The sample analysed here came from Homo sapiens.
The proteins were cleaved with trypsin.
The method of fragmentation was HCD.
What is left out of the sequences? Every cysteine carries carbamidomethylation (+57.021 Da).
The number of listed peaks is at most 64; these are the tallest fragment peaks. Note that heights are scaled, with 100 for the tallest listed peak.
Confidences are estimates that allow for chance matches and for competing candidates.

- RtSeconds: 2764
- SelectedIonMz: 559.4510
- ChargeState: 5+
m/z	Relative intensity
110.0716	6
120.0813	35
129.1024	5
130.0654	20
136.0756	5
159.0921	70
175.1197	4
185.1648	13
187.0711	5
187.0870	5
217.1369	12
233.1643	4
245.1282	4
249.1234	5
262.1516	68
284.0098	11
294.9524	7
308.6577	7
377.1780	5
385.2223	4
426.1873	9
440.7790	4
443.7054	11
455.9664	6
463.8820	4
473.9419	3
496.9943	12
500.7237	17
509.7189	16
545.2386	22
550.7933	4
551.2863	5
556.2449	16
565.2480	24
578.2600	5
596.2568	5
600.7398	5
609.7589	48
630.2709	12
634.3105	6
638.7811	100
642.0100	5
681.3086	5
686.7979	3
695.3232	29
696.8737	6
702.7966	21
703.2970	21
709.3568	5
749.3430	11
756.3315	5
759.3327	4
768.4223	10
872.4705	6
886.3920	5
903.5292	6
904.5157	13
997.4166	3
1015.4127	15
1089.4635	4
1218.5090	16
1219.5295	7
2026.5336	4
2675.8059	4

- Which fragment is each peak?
  y(1)+ +R 175.1197, y(2)+ +S 262.1516, y(3)+ +D 377.1780, y(5)+ +EK 634.3105, y(6)+ +D 749.3430, y(7)+ +H 886.3920, y(7)++ 443.7054, y(8)++ +N 500.7237, y(9)++ +E 565.2480, y(10)++ +F 638.7811, y(10)+++ 426.1873, y(11)++ +L 695.3232, y(11)+++ 463.8820, b(6)+ 756.3315, b(8)++ +FD 509.7189, b(9)+ +A 1089.4635, b(9)++ 545.2386, b(10)+ +E 1218.5090, b(10)++ 609.7589, b(11)++ +W 702.7966, b(12)++ +L 759.3327, y(2)-NH3+ 245.1282, y(5)-H2O++ 308.6577, y(9)-H2O++ 556.2449, y(10)-NH3++ 630.2709, y(11)-NH3++ 686.7979, internal DA 187.0711, imm. H 110.0716, imm. F 120.0813, imm. W 159.0921, b(11)++ M+1 703.2970

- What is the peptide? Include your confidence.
  VKHEM[Oxidation]DFDAEWLFENHDEKDSR
P(correct): 0.99

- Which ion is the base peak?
  m/z 638.7811 is identified as y(10)++, representing the last 10 residues (FENHDEKDSR), charge 2+.

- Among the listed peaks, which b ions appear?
  b6, b8, b9, b10, b11 and b12.

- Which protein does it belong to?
  Activity-dependent neuroprotector homeobox protein (ADNP, Q9H2P0), residues 834 to 855.